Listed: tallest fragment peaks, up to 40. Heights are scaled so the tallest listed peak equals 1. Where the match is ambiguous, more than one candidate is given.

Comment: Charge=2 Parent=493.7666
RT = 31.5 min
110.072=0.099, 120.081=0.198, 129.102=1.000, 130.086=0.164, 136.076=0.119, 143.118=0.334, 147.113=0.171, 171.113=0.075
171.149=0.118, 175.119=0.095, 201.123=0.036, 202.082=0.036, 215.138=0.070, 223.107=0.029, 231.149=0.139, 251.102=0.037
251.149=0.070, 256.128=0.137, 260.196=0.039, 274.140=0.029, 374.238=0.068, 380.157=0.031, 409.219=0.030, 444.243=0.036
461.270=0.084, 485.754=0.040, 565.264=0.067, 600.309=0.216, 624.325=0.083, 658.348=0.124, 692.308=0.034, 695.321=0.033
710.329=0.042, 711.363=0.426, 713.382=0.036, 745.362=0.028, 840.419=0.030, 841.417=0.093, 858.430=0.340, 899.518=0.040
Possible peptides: {"KFSYSNLK": "99%"}
Mods: none
Formula: C46H71N11O13
Intensity explained: 55%
Protein match: Centromere protein L (CENPL, Q8N0S6)
Position in protein: 82-89
Taxon: Homo sapiens
Precursor neutral mass: 985.519 Da
Labelled peaks: 129.102 = y1-H2O | 711.363 = y6 | 858.430 = y7 | 120.081 = Imm-F | 147.113 = y1 | 130.086 = y1-NH3 | 136.076 = Imm-Y | 461.270 = y4 | 374.238 = y3 | 260.196 = y2 | 444.243 = y4-NH3 | 840.419 = b7

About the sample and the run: The sample comes from Homo sapiens. MS/MS fragmentation: HCD.